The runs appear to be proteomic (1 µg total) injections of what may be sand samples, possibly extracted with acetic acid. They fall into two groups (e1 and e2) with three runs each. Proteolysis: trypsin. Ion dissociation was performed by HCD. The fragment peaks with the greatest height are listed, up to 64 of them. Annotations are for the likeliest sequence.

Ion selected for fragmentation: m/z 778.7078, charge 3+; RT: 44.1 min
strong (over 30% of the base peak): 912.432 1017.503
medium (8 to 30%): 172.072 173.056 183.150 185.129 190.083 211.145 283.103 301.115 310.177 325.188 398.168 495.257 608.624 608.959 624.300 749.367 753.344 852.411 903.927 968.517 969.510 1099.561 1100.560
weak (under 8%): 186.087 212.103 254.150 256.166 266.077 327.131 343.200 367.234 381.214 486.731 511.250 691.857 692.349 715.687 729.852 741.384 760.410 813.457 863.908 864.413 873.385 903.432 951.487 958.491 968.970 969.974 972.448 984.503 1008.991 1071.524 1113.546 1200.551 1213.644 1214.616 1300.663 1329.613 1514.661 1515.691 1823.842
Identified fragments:
310.177,y2 +YK
381.214,y3 +A
495.257,y5 +GG
624.300,y6 +E
753.344,y7 +E
852.411,y8 +V
951.487,y9 +V
691.857,y12^2 +RFQ
749.367,y13^2 +D
863.908,y15^2 +ND
1823.842,y16 +P
912.432,y16^2
968.970,y17^2 +L
1017.503,y18^2 +P
173.056,b2 +DG
301.115,b3 +Q
398.168,b4 +P
511.250,b5 +L
903.432,y16-18^2
903.927,y16-17^2
1008.991,y18-17^2
283.103,b3-18
183.150,internal-PL-28
186.087,internal-GQ
211.145,internal-PL
212.103,internal-PN
325.188,internal-LPN
327.131,internal-PND
864.413,y15^2 M+1
Top hit: DGQPLPNDDRFQVVEEGGAYK
Confidence: 0.99
PTMs: none | Chemical formula: C101H152N28O36 | Calculated mass: 2333.0924 Da | Mass error: +3.9 ppm | Intensity explained: 61% | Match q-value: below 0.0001 | Neutral mass: 2333.102 Da